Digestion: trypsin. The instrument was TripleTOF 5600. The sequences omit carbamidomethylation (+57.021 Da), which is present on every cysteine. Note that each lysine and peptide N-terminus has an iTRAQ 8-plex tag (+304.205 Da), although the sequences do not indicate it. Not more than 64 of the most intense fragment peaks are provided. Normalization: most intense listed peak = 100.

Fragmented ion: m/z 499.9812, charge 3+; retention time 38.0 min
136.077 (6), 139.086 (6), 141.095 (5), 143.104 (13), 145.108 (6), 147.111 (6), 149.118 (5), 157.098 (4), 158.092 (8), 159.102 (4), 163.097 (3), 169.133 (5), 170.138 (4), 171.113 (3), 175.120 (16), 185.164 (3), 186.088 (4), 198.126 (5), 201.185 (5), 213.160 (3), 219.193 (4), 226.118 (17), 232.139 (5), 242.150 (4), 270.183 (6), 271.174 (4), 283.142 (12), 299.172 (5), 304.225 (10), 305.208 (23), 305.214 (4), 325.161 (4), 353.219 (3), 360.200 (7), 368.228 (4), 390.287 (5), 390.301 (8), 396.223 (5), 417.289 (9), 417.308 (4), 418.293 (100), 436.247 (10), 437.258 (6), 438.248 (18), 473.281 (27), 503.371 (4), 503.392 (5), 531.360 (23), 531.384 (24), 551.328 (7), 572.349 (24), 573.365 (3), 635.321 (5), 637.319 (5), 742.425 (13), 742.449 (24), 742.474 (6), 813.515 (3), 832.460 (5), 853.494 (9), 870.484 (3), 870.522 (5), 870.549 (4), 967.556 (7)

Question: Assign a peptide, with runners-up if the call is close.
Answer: LIPQGLVLQGR
Confidence in the match: 0.99
Runners-up: n/a

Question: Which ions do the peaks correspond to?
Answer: 418.293 = b1, 473.281 = y4, 572.349 = y5, 531.384 = b2, 742.449 = y7, 226.118 = PQ internal, 175.120 = y1, 853.494 = y8-NH3, 390.301 = a1, 158.092 = y1-NH3, 967.556 = y9, 360.200 = y3, 270.183 = GLV internal, 396.223 = IPQG internal, 503.392 = a2, 870.522 = y8, 299.172 = QGL internal, 232.139 = y2, 242.150 = LQ internal, 305.214 = tag ion, 186.088 = QG internal, 813.515 = b5, 213.160 = LV internal, 171.113 = GL internal, 185.164 = LV-CO internal

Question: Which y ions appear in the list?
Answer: y1, y2, y3, y4, y5, y7, y8 and y9.

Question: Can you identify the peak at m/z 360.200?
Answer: That's y3 at m/z 360.200, in other words the last 3 residues (QGR), charge 1+.